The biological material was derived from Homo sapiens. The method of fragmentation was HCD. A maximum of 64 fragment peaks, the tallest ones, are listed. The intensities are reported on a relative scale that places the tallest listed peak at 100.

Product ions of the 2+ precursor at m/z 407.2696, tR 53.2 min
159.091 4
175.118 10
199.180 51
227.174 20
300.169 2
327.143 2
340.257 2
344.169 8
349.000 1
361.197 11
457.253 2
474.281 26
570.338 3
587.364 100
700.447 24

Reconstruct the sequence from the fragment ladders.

Precursor at m/z 407.2696 and 2+, hence neutral mass 812.525 Da.

From the C-terminus, the y series, with water plus one proton (19.018) as its origin:
y1 175.118: +156.100 = R
y2 361.197: +186.079 = W
y3 474.281: +113.084 = L/I
y4 587.364: +113.083 = L/I
y5 700.447: +113.083 = L/I
MH+ minus the last y ion: 113.08 = L/I

Reading from the N-terminal end, the b series starts at a proton (1.007):
b2 227.174: +226.167 = tentatively L/I + L/I
b3 340.257: +113.083 = L/I
Delta (MH+ - H2O - last b): 455.26 = unidentified residues

Matched to LLLLWR, 812.527 Da calc. Telling L from I takes more than these masses.

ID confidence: good
Labelled peaks: y1 175.118; y2 361.197; y3 474.281; y4 587.364; y5 700.447; b2 227.174; b3 340.257; y2-17 344.169; y3-17 457.253; y4-17 570.338; a2 199.180; internal LW 300.169; Imm-W 159.091